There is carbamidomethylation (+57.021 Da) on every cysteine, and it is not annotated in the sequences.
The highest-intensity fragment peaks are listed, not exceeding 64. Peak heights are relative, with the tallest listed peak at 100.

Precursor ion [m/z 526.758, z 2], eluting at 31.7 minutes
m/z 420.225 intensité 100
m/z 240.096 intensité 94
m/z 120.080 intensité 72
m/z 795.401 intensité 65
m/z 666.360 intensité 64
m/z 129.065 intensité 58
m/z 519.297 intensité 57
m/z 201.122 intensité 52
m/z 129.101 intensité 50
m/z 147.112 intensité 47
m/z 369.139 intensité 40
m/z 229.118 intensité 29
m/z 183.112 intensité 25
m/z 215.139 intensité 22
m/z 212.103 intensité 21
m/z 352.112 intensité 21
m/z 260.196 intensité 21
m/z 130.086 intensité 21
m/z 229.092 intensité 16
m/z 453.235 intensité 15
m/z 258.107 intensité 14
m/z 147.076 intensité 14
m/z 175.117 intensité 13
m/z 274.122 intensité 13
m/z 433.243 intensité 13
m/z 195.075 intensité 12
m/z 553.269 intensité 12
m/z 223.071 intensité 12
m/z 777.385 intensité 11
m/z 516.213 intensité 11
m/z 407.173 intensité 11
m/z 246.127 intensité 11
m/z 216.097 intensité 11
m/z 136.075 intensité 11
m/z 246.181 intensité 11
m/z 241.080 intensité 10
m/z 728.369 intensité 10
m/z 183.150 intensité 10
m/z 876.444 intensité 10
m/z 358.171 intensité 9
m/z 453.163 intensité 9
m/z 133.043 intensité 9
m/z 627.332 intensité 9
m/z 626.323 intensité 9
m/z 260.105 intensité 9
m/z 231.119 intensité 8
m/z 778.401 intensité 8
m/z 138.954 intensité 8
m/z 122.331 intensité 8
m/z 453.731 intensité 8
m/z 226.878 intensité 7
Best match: EQEFVCLK 99%
Mods: only the fixed ones | Chemical formula: C46H73N11O15S | Theoretical neutral mass: 1051.5008 Da | Explained intensity: 59% | Cleavages seen: 6 of 7 | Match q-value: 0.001 | Species: Caenorhabditis elegans | Neutral mass: 1051.501 Da
Assigned peaks:
* 147.112 = y1
* 260.196 = y2
* 420.225 = y3
* 519.297 = y4
* 666.360 = y5
* 795.401 = y6
* 258.107 = b2
* 129.101 = y1-H2O
* 130.086 = y1-NH3
* 777.385 = y6-H2O
* 240.096 = b2-H2O
* 241.080 = b2-NH3
* 369.139 = b3-H2O
* 246.127 = int(CL-CO)
* 260.105 = int(VC)
* 274.122 = int(CL)
* 407.173 = int(FVC)
* 120.080 = immonium F
* 133.043 = immonium C(cam)

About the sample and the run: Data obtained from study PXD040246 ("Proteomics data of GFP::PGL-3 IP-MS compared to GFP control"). Organism of origin: Caenorhabditis elegans. Peptides were produced with trypsin as the protease. Which instrument and fragmentation? Orbitrap Exploris 480 and HCD.